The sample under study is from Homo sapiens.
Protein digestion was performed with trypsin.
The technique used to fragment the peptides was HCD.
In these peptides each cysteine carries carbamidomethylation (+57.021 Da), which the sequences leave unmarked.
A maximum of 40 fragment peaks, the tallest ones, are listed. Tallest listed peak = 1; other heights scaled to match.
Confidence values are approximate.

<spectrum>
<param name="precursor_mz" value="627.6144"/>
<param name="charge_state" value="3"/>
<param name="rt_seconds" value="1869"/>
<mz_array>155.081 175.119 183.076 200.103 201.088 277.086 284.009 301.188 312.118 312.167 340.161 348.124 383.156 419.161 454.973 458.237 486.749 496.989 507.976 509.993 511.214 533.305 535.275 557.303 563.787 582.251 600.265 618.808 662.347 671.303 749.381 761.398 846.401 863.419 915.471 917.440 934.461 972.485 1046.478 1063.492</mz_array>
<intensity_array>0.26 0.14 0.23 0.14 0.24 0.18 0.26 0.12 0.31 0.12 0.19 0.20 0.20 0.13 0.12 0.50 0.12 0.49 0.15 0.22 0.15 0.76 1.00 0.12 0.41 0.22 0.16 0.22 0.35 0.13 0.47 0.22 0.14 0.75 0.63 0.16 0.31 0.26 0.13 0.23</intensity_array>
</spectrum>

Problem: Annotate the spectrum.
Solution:
m/z 175.12: y1 +R
m/z 533.31: y5
m/z 662.35: y6 +E
m/z 749.38: y7 +S
m/z 863.42: y8 +N
m/z 934.46: y9 +A
m/z 201.09: b2 +EA
m/z 600.27: b6
m/z 671.30: b7 +A
m/z 846.40: y8-NH3
m/z 917.44: y9-NH3
m/z 1046.48: y10-NH3
m/z 183.08: b2-H2O
m/z 312.12: b3-H2O
m/z 383.16: b4-H2O
m/z 511.21: b5-H2O
m/z 582.25: b6-H2O
m/z 200.10: int AQ
m/z 277.09: int M(+15.99)E
m/z 348.12: int AM(+15.99)E
m/z 419.16: int AAM(+15.99)E

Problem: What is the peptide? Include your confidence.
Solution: EAEAQAAM(+15.99)EANSEGSLTR, 99%